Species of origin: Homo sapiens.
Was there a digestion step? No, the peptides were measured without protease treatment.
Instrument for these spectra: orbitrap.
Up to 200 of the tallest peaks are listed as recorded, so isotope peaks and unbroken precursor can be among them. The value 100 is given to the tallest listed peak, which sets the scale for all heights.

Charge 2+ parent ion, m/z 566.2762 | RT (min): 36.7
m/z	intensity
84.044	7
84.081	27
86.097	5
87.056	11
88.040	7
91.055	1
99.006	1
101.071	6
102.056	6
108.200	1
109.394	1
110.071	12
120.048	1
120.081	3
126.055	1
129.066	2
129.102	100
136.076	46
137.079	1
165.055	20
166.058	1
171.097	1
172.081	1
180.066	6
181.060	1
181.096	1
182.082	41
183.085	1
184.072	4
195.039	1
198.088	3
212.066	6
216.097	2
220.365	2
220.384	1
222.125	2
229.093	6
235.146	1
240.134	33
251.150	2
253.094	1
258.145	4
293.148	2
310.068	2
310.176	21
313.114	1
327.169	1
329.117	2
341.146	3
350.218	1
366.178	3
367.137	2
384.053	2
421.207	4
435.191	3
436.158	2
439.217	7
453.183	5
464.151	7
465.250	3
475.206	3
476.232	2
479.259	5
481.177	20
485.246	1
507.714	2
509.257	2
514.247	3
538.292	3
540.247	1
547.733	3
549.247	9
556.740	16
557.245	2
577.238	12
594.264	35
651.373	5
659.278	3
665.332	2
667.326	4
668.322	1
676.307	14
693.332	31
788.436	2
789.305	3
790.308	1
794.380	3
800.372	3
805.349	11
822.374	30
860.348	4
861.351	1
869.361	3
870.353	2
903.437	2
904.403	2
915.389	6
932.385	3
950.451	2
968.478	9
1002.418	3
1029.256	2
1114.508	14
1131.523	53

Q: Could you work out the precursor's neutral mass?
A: With 1.00728 as the proton mass, (m/z − 1.00728) × 2 = 1130.538 Da.

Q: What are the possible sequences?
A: NNDHLVEKY
Probability: 0.99

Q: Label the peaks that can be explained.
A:
182.08 → y1
310.18 → y2
439.22 → y3
538.29 → y4
651.37 → y5
788.44 → y6
509.26 → y8++
229.09 → b2
481.18 → b4
594.26 → b5
693.33 → b6
822.37 → b7
293.15 → y2-NH3
421.21 → y3-H2O
212.07 → b2-NH3
464.15 → b4-NH3
577.24 → b5-NH3
676.31 → b6-NH3
805.35 → b7-NH3
87.06 → a1
453.18 → a4
794.38 → a7
240.13 → int EK-H2O
251.15 → int HL
253.09 → int DH
258.15 → int EK
350.22 → int HLV
366.18 → int DHL
367.14 → int NDH
465.25 → int DHLV
479.26 → int HLVE
84.04 → imm(E-H2O)
84.08 → imm(K-NH3)
86.10 → imm(L/I)
88.04 → imm(D)
102.06 → imm(E)
110.07 → imm(H)
136.08 → imm(Y)
137.08 → imm(Y) iso1
183.09 → y1 iso1

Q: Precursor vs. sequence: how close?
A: Calculated m/z: 566.2751; error: +2.0 ppm.

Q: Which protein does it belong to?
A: Rab GTPase-activating protein 1 (RABGAP1, Q9Y3P9), residues 584 to 592.